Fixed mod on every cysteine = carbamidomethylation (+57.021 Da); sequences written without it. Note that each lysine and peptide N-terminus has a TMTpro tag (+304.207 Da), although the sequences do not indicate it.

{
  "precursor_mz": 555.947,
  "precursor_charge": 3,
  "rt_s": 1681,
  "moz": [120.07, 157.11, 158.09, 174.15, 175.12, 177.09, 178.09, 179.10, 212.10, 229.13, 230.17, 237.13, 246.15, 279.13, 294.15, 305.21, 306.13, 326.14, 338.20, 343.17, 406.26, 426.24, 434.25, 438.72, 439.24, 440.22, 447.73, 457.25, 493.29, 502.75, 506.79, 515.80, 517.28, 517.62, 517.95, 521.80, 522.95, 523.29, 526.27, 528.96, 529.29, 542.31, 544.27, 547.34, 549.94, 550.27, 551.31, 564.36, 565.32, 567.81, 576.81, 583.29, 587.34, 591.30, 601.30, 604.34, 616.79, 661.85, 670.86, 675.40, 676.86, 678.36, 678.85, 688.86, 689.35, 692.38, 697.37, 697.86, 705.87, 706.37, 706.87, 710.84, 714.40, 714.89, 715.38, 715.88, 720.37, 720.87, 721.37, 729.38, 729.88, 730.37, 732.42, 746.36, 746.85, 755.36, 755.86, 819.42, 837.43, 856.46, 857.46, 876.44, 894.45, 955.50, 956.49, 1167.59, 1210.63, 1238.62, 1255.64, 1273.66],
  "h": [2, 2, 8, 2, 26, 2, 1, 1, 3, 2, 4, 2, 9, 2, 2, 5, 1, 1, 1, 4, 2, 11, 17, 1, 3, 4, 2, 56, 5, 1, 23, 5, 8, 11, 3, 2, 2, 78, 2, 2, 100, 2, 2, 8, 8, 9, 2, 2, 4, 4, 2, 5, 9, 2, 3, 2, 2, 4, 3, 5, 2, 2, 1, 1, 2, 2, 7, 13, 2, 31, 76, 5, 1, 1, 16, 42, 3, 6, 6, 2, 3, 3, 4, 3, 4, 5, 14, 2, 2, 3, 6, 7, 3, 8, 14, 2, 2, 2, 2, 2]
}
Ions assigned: 175.12 y1 | 246.15 y2 | 457.25 y4 | 229.13 y4(2+) | 616.79 y11(2+) | 434.25 b1 | 547.34 b2 | 675.40 b3 | 732.42 b4 | 493.29 b6(2+) | 521.80 b7(2+) | 710.84 b10(2+) | 746.36 b11(2+) | 157.11 y1-18 | 158.09 y1-17 | 343.17 y3-17 | 439.24 y4-18 | 440.22 y4-17 | 526.27 y5-98 | 583.29 y6-98 | 567.81 y11-98(2+) | 714.40 b4-18 | 661.85 b10-98(2+) | 697.37 b11-98(2+) | 406.26 a1 | 523.29 p-98(3+) | 549.94 p-18(3+) | 550.27 p-17(3+) | 305.21 whole tag
Match: ELQGPRGS[+79.9663]PNAR
Confidence in the match: 0.99
PTMs: phosphorylation on S8
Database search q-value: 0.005
Observed mass: 1664.819 Da
Cleavage: one end was not made by the enzyme
Order taken from the database: P5-R6, P9-N10

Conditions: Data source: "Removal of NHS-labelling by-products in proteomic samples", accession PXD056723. Species in the dataset: Homo sapiens and Bos taurus. Experimental condition: strain: Expi293; material: cell line tryptic peptides; treatment: pooled quench conditions; extract: phosphopeptide enriched (Zr IMAC); pooled channels: Tris, hydroxylamine, methylamine quench. Proteolysis: trypsin. These are HCD spectra acquired on Orbitrap Ascend.